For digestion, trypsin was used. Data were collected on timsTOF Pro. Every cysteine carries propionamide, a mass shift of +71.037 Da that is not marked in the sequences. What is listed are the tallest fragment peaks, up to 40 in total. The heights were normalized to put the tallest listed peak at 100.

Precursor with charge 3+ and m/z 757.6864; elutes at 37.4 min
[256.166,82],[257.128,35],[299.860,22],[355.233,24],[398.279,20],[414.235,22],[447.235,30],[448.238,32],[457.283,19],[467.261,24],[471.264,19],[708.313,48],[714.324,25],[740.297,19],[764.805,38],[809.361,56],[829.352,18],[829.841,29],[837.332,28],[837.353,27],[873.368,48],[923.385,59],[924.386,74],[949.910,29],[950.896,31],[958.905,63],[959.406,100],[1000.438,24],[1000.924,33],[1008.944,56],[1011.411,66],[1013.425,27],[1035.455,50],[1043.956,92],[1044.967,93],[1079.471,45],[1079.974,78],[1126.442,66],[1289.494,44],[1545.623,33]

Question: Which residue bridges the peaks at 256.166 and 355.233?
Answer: The spacing comes out at 99.067. That corresponds to valine (V), residue mass 99.068.

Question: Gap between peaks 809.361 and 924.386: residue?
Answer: Gap of 115.025 observed, consistent with residue mass 115.027 for aspartate (D).

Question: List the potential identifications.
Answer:
- IAAVATAQQQYDSDTSCHYK [0.99]

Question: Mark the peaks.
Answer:
256.166 b3
355.233 b4
447.235 y3
708.313 y5
764.805 y12-NH3++
809.361 y6
837.353 y13++
923.385 y15++
924.386 y7
949.910 y16-H2O++
958.905 y16++
959.406 y16++ iso1
1011.411 y8
1035.455 y18-NH3++
1043.956 y18++
1079.471 y19++
1079.974 y19++ iso1
1126.442 y9
1289.494 y10
1545.623 y12

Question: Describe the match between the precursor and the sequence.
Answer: The error is +4.4 ppm, given a calculated m/z of 757.6831.

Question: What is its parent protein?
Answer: Probable E3 ubiquitin-protein ligase HECTD4 (HECTD4, Q9Y4D8), residues 2192 to 2211.

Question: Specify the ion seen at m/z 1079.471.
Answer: The identity of the m/z 1079.471 peak is y19++: the last 19 residues (AAVATAQQQYDSDTSCHYK), charge 2+.

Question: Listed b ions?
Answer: b3 and b4.